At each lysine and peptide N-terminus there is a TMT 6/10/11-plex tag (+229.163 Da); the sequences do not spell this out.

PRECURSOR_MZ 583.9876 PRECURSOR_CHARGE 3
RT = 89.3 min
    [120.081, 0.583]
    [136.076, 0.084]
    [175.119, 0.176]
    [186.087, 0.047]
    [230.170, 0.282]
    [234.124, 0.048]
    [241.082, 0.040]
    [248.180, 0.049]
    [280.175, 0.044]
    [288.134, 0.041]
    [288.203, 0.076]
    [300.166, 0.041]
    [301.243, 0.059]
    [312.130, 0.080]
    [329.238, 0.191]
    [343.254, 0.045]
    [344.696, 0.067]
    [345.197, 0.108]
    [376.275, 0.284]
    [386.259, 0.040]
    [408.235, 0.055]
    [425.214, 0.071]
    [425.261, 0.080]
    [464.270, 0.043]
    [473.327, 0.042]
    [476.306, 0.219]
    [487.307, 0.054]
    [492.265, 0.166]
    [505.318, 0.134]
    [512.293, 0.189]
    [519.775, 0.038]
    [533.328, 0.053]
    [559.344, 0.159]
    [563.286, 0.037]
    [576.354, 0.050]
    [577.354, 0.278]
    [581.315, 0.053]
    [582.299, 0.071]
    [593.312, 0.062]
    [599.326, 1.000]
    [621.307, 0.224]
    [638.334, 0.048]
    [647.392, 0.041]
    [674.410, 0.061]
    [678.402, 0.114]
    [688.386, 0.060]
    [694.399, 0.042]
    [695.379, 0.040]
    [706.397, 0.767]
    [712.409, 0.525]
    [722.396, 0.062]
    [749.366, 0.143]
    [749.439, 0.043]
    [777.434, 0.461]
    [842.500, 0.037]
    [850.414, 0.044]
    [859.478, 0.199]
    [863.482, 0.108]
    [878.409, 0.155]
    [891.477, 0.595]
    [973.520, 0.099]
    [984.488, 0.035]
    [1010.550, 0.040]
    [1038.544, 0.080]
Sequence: VFTEANFLSSHLR [firm, 99%]
Molecular formula: C77[13C]4H125N20[15N]O22
Calculated mass: 1748.9413 Da
Explained intensity: 74%
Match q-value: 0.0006
Protein match: Zinc finger protein indra (indra, Q8IRH5)
Organism: Drosophila melanogaster
Residues whose order the peaks leave open: none
Peak labels:
- 120.08: immonium F
- 175.12: y1+
- 186.09: int AN
- 230.17: whole tag
- 288.20: y2+
- 300.17: y5++
- 301.24: a1+
- 312.13: int SSH
- 329.24: b1+
- 408.24: y3-NH3+
- 425.21: int LSSH
- 425.26: y3+
- 476.31: b2+
- 512.29: y4+
- 559.34: b3-H2O+
- 577.35: b3+
- 581.32: y5-H2O+
- 582.30: y5-NH3+
- 599.33: y5+
- 678.40: a4+
- 688.39: b4-H2O+
- 694.40: y6-H2O+
- 695.38: y6-NH3+
- 706.40: b4+
- 712.41: y6+
- 749.44: a5+
- 777.43: b5+
- 859.48: y7+
- 863.48: a6+
- 891.48: b6+
- 973.52: y8+
- 1010.55: a7+
- 1038.54: b7+

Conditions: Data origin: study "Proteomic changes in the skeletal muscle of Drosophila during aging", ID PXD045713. The sample was taken from Drosophila melanogaster. The sample: run type: fraction series; strain: w1118; material: thorax (skeletal muscle), male; mixed conditions: age 1 week and 8 weeks; fraction: 7. Digestion enzyme: trypsin. Spectra were acquired by HCD fragmentation; the instrument was Orbitrap Fusion.